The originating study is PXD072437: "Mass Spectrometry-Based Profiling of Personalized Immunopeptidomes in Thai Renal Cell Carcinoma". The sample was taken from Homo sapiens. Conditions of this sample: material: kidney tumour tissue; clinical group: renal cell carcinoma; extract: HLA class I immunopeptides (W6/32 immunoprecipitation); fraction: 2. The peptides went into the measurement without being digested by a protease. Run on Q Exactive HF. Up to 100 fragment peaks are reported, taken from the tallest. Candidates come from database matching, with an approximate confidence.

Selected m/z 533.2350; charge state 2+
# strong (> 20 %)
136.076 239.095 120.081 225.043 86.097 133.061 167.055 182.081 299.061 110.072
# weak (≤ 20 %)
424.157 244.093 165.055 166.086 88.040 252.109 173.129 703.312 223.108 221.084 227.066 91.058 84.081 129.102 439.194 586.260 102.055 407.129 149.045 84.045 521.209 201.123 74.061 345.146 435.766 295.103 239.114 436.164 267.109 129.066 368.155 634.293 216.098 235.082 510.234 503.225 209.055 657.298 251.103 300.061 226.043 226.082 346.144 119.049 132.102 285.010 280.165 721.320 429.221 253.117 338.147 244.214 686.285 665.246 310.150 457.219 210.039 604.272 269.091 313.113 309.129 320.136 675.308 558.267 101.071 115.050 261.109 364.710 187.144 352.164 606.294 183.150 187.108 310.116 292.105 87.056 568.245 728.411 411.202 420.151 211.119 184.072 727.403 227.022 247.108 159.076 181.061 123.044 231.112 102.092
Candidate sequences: {"NHGDPLSYY": "99%"}
Modified residues: none
Precursor mass error: -0.8 ppm
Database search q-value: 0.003
Measured neutral mass: 1064.455 Da
Explained peaks:
182.081,y1
345.146,y2
252.109,b2
309.129,b3
424.157,b4
521.209,b5
261.109,b5++
634.293,b6
721.320,b7
235.082,b2-NH3
292.105,b3-NH3
407.129,b4-NH3
703.312,b7-H2O
352.164,b7-H2O++
87.056,a1
606.294,a6
310.116,int HGD
86.097,L/I immonium
88.040,D immonium
110.072,H immonium
136.076,Y immonium